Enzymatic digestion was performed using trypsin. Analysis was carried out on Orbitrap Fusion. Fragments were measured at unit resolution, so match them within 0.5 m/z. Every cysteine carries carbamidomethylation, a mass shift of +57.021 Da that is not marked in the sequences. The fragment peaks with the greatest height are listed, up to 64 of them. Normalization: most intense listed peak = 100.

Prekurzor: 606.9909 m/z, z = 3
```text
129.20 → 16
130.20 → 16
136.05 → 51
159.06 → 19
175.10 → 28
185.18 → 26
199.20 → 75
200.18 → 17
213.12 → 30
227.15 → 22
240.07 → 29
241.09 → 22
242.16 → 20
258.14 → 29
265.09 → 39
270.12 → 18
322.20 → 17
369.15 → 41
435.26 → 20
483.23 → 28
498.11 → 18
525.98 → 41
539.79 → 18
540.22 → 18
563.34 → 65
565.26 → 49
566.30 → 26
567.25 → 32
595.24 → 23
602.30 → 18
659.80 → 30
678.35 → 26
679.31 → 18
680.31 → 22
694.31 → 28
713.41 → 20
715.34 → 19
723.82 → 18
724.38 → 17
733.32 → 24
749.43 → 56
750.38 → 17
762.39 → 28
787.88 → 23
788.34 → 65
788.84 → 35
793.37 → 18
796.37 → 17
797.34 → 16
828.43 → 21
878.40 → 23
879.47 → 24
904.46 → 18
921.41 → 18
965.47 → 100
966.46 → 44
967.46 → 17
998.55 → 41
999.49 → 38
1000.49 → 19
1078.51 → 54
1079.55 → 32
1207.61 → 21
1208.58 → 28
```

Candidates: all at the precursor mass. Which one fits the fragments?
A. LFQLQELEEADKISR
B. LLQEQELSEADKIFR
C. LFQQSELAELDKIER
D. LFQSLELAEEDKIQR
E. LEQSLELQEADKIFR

B - LLQEQELSEADKIFR.

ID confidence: confident, 99%
Explained peaks:
| m/z | ion |
|---|---|
| 175.10 | y1 +R |
| 322.20 | y2 +F |
| 435.26 | y3 +I |
| 563.34 | y4 +K |
| 678.35 | y5 +D |
| 749.43 | y6 +A |
| 878.40 | y7 +E |
| 965.47 | y8 +S |
| 483.23 | y8++ |
| 1078.51 | y9 +L |
| 540.22 | y9++ |
| 1207.61 | y10 +E |
| 733.32 | y12++ +EQ |
| 227.15 | b2 +LL |
| 723.82 | y12-H2O++ |
| 787.88 | y13-H2O++ |
| 199.20 | a2 |
| 713.41 | a6 |
| 750.38 | y6 iso1 |
| 966.46 | y8 iso1 |
| 1079.55 | y9 iso1 |